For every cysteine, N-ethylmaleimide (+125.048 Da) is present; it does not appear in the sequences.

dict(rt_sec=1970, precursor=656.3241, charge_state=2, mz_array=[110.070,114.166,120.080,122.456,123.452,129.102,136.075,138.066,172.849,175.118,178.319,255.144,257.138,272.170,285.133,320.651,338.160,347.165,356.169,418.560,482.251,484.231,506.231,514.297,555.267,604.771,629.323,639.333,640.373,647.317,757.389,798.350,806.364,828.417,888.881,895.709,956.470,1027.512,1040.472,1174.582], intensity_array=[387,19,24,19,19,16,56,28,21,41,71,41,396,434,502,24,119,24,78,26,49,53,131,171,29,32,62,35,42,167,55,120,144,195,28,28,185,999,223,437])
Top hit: HFAQAQDLEPR (firm)
Modifications: none | Order not fixed by the main ion series: L8-E9
Fragment matches: H immonium (110.070); F immonium (120.080); y1+ (175.118); y2-NH3+ (255.144); a2+ (257.138); y2+ (272.170); b2+ (285.133); b3-H2O+ (338.160); b3+ (356.169); b4+ (484.231); y4+ (514.297); b5+ (555.267); y5+ (629.323); precursor-H2O++ (647.317); b7+ (798.350); y7+ (828.417); y8+ (956.470); y9+ (1027.512); b9+ (1040.472); y10+ (1174.582)

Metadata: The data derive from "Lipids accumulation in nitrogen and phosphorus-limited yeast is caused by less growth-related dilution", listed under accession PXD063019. Organisms in this study: Yarrowia lipolytica and Rhodotorula toruloides. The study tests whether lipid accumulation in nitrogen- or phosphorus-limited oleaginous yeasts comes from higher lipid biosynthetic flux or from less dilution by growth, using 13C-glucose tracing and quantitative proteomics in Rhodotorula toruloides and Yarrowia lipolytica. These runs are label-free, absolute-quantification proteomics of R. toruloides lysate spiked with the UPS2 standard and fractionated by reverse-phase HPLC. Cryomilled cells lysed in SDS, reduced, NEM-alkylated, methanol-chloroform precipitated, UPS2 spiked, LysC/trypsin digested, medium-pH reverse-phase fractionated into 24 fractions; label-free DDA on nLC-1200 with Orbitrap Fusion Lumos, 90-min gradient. Sample conditions: strain: IFO0880; material: cells; method: label-free data-dependent acquisition, Orbitrap Fusion Lumos. Digested with trypsin. The data were collected using HCD fragmentation.